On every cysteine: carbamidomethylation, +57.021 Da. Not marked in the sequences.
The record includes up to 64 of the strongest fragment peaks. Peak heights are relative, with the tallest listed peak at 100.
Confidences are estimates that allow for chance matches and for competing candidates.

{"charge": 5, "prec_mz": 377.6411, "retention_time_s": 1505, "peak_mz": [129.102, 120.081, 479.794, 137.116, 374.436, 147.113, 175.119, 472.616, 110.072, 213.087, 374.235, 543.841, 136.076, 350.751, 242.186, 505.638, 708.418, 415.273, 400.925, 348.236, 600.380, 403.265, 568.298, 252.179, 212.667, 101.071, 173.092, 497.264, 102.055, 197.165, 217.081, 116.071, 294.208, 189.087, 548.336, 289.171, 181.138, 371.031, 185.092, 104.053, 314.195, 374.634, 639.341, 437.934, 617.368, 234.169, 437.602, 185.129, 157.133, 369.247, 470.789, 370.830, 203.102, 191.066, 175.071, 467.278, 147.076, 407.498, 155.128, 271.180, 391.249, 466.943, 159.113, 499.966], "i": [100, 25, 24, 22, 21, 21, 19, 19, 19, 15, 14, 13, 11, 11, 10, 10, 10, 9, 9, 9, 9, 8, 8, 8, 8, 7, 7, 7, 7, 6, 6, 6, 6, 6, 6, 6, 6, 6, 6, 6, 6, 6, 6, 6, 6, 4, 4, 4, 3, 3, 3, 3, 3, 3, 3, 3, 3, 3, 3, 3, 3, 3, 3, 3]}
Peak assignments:
102.055 imm. E
175.119 y1+
234.169 y5+++
242.186 b2+
294.208 y4++
314.195 y2-NH3+
350.751 y5++
374.235 precursor-NH3^5
374.436 precursor-NH3^5 M+1
374.634 precursor-NH3^5 M+2
391.249 b7-NH3++
415.273 y6++
470.789 y7-H2O++
472.616 y11+++
479.794 y7++
505.638 y12+++
543.841 y8++
548.336 y13+++
600.380 y9++
708.418 y11++
Leading candidate: KLKVSELKEELKKRR 0.99
Molecular formula: C83H154N26O23
Error: +0.6 ppm
Matched intensity: 34%
Protein match: Heterogeneous nuclear ribonucleoprotein U (HNRNPU, Q00839)
Species: Homo sapiens
Measured neutral mass: 1883.169 Da
Order taken from the database: K1-L2, S5-E6, K12-R14

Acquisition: Material from Homo sapiens was analysed. The proteins were cleaved with trypsin. Fragmentation = HCD.